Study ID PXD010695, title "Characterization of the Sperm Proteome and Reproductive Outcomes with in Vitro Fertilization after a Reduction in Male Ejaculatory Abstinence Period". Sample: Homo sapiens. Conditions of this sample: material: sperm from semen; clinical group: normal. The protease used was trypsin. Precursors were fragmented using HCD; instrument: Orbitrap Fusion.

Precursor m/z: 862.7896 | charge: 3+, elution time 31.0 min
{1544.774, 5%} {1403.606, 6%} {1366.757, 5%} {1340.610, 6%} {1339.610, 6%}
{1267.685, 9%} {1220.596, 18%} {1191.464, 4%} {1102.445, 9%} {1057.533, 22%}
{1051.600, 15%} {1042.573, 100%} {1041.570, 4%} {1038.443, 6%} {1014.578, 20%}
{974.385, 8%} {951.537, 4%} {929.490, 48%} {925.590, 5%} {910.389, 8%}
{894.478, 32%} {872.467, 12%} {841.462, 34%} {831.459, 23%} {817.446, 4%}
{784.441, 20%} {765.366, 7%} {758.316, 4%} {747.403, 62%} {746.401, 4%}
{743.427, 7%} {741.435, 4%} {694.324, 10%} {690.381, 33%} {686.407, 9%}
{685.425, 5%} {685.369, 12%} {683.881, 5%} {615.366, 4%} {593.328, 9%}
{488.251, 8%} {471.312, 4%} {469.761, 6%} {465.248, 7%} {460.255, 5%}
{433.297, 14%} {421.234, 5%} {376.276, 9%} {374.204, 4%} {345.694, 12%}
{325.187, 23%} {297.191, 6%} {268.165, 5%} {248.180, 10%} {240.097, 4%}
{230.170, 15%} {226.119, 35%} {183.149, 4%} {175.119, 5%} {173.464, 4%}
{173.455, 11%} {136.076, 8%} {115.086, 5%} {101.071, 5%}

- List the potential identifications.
  [+229.1629]-QLGSAGEGLPQVYYFGPC[+57.0215]GK[+229.1629], probability 99%

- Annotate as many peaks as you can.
  376.276  y_1
433.297  y_2
593.328  y_3
690.381  y_4
345.694  y_4²⁺
747.403  y_5
374.204  y_5²⁺
894.478  y_6
1057.533  y_7
1220.596  y_8
1544.774  y_11
471.312  b_2
615.366  b_4
686.407  b_5
743.427  b_6
872.467  b_7
929.490  b_8
1042.573  b_9
1267.685  b_11
1366.757  b_12
1014.578  a_9
226.119  internal PQ
268.165  internal GLP
325.187  internal PQV
488.251  internal PQVY
101.071  imm. Q
136.076  imm. Y
230.170  intact tag

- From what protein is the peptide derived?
  Casein kinase I isoform gamma-1 (CSNK1G1, Q9HCP0), residues 93 to 112.